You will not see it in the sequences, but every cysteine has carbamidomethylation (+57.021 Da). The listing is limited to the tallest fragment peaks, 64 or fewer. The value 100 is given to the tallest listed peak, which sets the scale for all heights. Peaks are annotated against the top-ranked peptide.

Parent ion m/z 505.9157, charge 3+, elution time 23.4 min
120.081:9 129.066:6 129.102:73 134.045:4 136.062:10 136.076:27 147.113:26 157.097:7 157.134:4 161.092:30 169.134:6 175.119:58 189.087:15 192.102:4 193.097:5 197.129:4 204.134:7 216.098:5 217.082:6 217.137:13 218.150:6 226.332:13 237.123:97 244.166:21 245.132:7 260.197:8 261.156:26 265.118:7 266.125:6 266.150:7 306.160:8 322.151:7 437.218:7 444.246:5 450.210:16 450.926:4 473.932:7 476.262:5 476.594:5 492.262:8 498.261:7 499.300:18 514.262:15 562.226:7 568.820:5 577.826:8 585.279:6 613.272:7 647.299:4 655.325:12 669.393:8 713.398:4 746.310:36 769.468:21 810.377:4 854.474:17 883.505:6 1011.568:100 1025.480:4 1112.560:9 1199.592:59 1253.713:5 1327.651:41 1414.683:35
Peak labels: [(161.092, "a2"), (175.119, "y1"), (189.087, "b2"), (492.262, "y7++"), (498.261, "y3"), (655.325, "y10-H2O++"), (854.474, "y6"), (1112.560, "y8"), (1199.592, "y9"), (1327.651, "y10"), (1414.683, "y11")]
Leading candidate: TSQSEETRVWHR
Certainty: 99%
Chemical formula: C63H98N22O22
Monoisotopic mass: 1514.7226 Da
Precursor mass error: +1.8 ppm
Matched intensity: 28%
Cleavages seen: 8 of 11
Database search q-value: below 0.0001
Precursor neutral mass: 1514.725 Da
Order taken from the database: T7-V9, W10-H11

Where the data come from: Sample from Rattus norvegicus. Conditions of this sample: strain: Brown Norway; material: visual cortex; treatment: orchiectomy. Proteins were cut into peptides with trypsin. Analysis was carried out on Orbitrap Exploris 480.